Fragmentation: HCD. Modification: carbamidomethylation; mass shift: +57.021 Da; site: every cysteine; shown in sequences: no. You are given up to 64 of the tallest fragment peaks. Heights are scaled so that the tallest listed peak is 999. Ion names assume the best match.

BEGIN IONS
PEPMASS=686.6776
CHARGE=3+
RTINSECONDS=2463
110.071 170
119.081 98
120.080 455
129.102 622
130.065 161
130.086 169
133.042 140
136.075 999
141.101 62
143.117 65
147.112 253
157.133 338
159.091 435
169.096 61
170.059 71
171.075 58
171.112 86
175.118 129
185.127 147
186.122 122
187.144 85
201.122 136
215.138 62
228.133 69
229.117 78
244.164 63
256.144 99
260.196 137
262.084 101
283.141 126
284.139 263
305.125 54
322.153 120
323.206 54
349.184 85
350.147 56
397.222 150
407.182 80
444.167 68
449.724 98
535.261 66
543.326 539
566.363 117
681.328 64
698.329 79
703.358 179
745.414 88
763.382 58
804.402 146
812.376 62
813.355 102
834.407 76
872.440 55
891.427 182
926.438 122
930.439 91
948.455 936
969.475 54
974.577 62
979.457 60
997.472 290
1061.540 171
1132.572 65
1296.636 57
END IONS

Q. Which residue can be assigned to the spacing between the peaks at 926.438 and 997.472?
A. They sit 71.034 apart, and that matches alanine (A) (residue mass 71.037).

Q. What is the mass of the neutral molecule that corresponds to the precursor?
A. M = (m/z − 1.00728) × 3 = 2057.011 Da.

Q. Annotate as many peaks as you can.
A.
- 136.075: imm Y
- 948.455: y8
- 129.102: y1-18
- 543.326: y4
- 159.091: imm W
- 157.133: internal LA-28
- 997.472: b8
- 284.139: internal PW
- 147.112: y1
- 891.427: y7
- 703.358: y5
- 1061.540: y9
- 130.086: y1-17
- 397.222: internal PWL
- 185.127: internal LA
- 804.402: y6
- 133.042: imm C(cam)
- 260.196: y2
- 201.122: internal N(deam)L-28
- 926.438: b7
- 186.122: internal GK
- 322.153: internal WY-28
- 813.355: b6
- 262.084: internal TC
- 256.144: internal PW-28
- 930.439: y8-18
- 171.112: internal IG
- 349.184: b3
- 407.182: b6^2+
- 698.329: b5
- 229.117: internal N(deam)L
- 444.167: internal CPW
- 535.261: b4
- 143.117: internal IG-28
- 1132.572: y10
- 979.457: b8-18
- 350.147: internal WY
- 969.475: a8

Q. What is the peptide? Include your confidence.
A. YGKWYN(deam)LAIGSTCPWLK (almost certain)

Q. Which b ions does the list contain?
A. b3, b4, b5, b6, b7 and b8.

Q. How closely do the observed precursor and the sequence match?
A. m/z (calc) = 686.6766; error = +1.4 ppm.

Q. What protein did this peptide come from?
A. Protein AMBP (AMBP, P02760), residues 41 to 57.

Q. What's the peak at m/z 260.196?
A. Assignment for m/z 260.196: y2, i.e. the last 2 residues (LK), charge 1+.